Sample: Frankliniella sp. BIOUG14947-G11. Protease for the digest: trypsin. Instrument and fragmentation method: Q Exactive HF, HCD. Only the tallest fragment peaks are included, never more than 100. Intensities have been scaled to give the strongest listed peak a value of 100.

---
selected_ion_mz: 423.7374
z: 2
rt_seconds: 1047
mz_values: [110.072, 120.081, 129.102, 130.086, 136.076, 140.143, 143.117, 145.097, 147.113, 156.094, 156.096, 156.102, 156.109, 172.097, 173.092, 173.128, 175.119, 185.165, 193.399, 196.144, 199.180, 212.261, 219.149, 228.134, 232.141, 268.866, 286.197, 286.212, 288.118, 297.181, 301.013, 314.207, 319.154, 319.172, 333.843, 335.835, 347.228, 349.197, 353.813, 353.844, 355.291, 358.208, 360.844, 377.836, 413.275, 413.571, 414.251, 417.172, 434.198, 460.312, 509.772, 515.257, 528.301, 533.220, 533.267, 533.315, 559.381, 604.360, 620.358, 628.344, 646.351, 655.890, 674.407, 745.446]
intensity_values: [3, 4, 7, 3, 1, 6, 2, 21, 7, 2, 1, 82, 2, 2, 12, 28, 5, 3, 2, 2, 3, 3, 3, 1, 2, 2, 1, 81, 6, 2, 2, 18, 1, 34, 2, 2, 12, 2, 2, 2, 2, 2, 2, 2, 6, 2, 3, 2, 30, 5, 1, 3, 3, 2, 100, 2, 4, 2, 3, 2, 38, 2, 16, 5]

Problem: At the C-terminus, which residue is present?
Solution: R = arginine.

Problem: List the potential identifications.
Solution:
1) K(lac)LVDSGR 90%

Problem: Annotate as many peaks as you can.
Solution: [(173.128, "a1"), (175.119, "y1"), (232.141, "y2"), (286.212, "a2"), (297.181, "b2-NH3"), (314.207, "b2"), (319.172, "y3"), (413.275, "b3"), (417.172, "y4-NH3"), (434.198, "y4"), (515.257, "y5-H2O"), (528.301, "b4"), (533.267, "y5"), (628.344, "y6-H2O"), (646.351, "y6")]

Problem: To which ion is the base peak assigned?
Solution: At m/z 533.267 the ion is y5, which denotes the last 5 residues (VDSGR), charge 1+.

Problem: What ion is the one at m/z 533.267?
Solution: Assignment for m/z 533.267: y5, i.e. the last 5 residues (VDSGR), charge 1+.

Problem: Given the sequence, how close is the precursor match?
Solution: The calculated m/z comes out at 423.7376, for an error of -0.5 ppm.